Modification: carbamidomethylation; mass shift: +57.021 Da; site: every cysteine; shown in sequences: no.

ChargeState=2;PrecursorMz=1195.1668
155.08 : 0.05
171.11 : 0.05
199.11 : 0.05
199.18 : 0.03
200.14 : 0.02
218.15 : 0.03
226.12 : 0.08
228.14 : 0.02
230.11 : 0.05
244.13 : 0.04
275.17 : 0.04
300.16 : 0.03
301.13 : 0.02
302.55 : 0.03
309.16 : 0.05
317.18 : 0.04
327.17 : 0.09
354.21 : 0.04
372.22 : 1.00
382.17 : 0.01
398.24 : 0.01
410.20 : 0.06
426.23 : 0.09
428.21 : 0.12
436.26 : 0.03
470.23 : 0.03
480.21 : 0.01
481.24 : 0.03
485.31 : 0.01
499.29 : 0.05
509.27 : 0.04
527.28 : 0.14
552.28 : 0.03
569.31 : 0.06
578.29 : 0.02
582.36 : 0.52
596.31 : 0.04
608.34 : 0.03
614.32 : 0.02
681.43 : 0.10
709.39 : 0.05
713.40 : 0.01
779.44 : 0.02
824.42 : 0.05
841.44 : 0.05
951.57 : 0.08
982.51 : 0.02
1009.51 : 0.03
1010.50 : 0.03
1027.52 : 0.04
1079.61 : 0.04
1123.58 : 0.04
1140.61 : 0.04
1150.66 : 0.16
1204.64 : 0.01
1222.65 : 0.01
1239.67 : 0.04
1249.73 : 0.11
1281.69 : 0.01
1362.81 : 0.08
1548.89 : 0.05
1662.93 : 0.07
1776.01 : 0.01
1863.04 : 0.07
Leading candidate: TPTQVSLNWLVAQGNVVPIPGAK (prob. 99%)
Molecular formula: C109H177N29O31
Error: +1.1 ppm
Protein: NADP-dependent oxidoreductase domain-containing protein (KK1_035555, A0A151RKD6)
Protein positions: 304-326
Taxon: Cajanus cajan
Precursor neutral mass: 2388.319 Da
Residues the ladder does not order: T1-P2, G14-V16, A22-K23
Annotation:
155.08 : 0.05 <PG internal>
171.11 : 0.05 <a2>
199.11 : 0.05 <b2>
199.18 : 0.03 <?>
200.14 : 0.02 <y2-H2O>
218.15 : 0.03 <y2>
226.12 : 0.08 <PGA internal>
228.14 : 0.02 <QV internal>
230.11 : 0.05 <TQ internal>
244.13 : 0.04 <?>
275.17 : 0.04 <y3>
300.16 : 0.03 <b3>
301.13 : 0.02 <NW internal>
302.55 : 0.03 <?>
309.16 : 0.05 <PTQ-H2O internal>
317.18 : 0.04 <?>
327.17 : 0.09 <PTQ internal>
354.21 : 0.04 <y4-H2O>
372.22 : 1.00 <y4>
382.17 : 0.01 <?>
398.24 : 0.01 <?>
410.20 : 0.06 <b4-H2O>
426.23 : 0.09 <PTQV internal>
428.21 : 0.12 <b4>
436.26 : 0.03 <PIPGA internal>
470.23 : 0.03 <?>
480.21 : 0.01 <?>
481.24 : 0.03 <?>
485.31 : 0.01 <y5>
499.29 : 0.05 <a5>
509.27 : 0.04 <b5-H2O>
527.28 : 0.14 <b5>
552.28 : 0.03 <?>
569.31 : 0.06 <?>
578.29 : 0.02 <?>
582.36 : 0.52 <y6>
596.31 : 0.04 <b6-H2O>
608.34 : 0.03 <?>
614.32 : 0.02 <b6>
681.43 : 0.10 <y7>
709.39 : 0.05 <b7-H2O>
713.40 : 0.01 <?>
779.44 : 0.02 <?>
824.42 : 0.05 <b8-NH3>
841.44 : 0.05 <b8>
951.57 : 0.08 <y10>
982.51 : 0.02 <?>
1009.51 : 0.03 <b9-H2O>
1010.50 : 0.03 <b9-NH3>
1027.52 : 0.04 <b9>
1079.61 : 0.04 <y11>
1123.58 : 0.04 <b10-NH3>
1140.61 : 0.04 <b10>
1150.66 : 0.16 <y12>
1204.64 : 0.01 <?>
1222.65 : 0.01 <b11-NH3>
1239.67 : 0.04 <b11>
1249.73 : 0.11 <y13>
1281.69 : 0.01 <?>
1362.81 : 0.08 <y14>
1548.89 : 0.05 <y15>
1662.93 : 0.07 <y16>
1776.01 : 0.01 <y17>
1863.04 : 0.07 <y18>

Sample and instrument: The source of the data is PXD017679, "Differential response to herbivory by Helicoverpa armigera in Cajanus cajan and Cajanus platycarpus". The sample originates from Cajanus cajan. Leaf protein extraction, FASP digestion with trypsin, C18 stage-tip cleanup, LC-MS/MS on Q Exactive HF. The sample: material: leaf. Proteins were cut into peptides with trypsin. Instrument = Q Exactive HF.